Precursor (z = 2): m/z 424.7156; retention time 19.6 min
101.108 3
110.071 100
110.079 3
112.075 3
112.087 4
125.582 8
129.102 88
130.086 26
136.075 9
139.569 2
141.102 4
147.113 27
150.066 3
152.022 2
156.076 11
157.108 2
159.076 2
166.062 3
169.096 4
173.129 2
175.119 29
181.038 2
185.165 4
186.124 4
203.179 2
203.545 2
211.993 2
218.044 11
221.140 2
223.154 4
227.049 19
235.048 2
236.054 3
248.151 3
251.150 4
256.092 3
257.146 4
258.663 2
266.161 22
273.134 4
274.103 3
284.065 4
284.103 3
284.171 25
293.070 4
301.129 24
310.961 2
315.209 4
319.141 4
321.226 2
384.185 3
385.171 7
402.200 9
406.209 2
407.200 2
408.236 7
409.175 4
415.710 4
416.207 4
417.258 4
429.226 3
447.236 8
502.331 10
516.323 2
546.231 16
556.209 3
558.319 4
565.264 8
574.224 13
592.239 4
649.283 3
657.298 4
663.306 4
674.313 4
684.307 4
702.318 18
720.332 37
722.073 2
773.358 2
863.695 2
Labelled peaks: 147.113 = y1+, 284.171 = y2+, 447.236 = y3+, 663.306 = y5+, 720.332 = y6+, 186.124 = b2+, 402.200 = b4+, 565.264 = b5+, 702.318 = b6+, 129.102 = y1-H2O+, 130.086 = y1-NH3+, 266.161 = y2-H2O+, 429.226 = y3-H2O+, 169.096 = b2-NH3+, 384.185 = b4-H2O+, 385.171 = b4-NH3+, 684.307 = b6-H2O+, 101.108 = a1+, 415.710 = parent-H2O++, 416.207 = parent-NH3++, 159.076 = int GT, 256.092 = int GTD-H2O, 273.134 = int YH-CO, 274.103 = int GTD, 301.129 = int YH, 110.071 = immonium H, 136.075 = immonium Y
Match: KGTDYHK (confidence 99%)
Molecular formula: C37H57N11O12
Calculated monoisotopic mass: 847.4188 Da
Explained intensity: 64%
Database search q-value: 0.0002
From protein: Complement factor B (CFB, P00751)
Species: Homo sapiens
Order not shown by the fragments: T3-D4

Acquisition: Species listed for the study: Mycobacterium tuberculosis and Homo sapiens. Proteins were proteolysed with trypsin. MS2 spectra: HCD, acquired on Q Exactive.